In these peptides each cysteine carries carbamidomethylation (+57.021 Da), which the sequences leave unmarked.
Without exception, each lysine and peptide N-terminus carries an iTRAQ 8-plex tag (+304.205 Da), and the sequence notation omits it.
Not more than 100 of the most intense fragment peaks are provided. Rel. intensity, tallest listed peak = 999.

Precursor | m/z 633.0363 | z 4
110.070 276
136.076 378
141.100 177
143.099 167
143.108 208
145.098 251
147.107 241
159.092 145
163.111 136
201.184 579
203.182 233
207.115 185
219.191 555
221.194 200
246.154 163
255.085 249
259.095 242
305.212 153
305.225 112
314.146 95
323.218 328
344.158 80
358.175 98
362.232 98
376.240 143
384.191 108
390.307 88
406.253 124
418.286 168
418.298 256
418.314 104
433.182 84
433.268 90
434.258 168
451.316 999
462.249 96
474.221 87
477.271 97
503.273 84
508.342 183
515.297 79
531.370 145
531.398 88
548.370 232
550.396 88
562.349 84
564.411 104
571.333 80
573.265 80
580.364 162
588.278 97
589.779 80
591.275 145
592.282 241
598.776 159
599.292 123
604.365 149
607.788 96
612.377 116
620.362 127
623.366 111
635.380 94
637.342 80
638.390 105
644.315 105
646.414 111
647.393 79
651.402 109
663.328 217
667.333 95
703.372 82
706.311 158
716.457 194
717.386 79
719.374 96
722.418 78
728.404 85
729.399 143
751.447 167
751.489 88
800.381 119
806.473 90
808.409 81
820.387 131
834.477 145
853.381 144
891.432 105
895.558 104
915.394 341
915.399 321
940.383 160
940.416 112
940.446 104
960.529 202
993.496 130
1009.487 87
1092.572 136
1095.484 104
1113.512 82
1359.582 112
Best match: GDDAHDPTTYLVSFDESEAR
Probability correct: 99%
Modifications: only the fixed ones; Calculated mass: 2528.1610 Da; Explained intensity: 20%; Neutral mass: 2528.116 Da; Order taken from the database: P7-T8, Y10-V12, E16-E18, A19-R20
Assigned peaks: 110.070 = immonium H | 136.076 = immonium Y | 246.154 = y2 | 305.212 = cleaved tag | 358.175 = y3-NH3 | 362.232 = b1 | 573.265 = y5-H2O | 591.275 = y5 | 592.282 = b3 | 598.776 = b9-H2O++ | 607.788 = b9++ | 663.328 = b4 | 706.311 = y6 | 800.381 = b5 | 853.381 = y7 | 915.399 = b6 | 940.416 = y8 | 1095.484 = b8-H2O | 1113.512 = b8

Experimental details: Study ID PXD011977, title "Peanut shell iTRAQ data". Taxon: Arachis hypogaea. The sample: run type: fraction series; material: shell; extract: high-pH reversed-phase peptide fraction; itraq channels: mixed treatment conditions. Cleavage enzyme: trypsin. Instrument = TripleTOF 5600.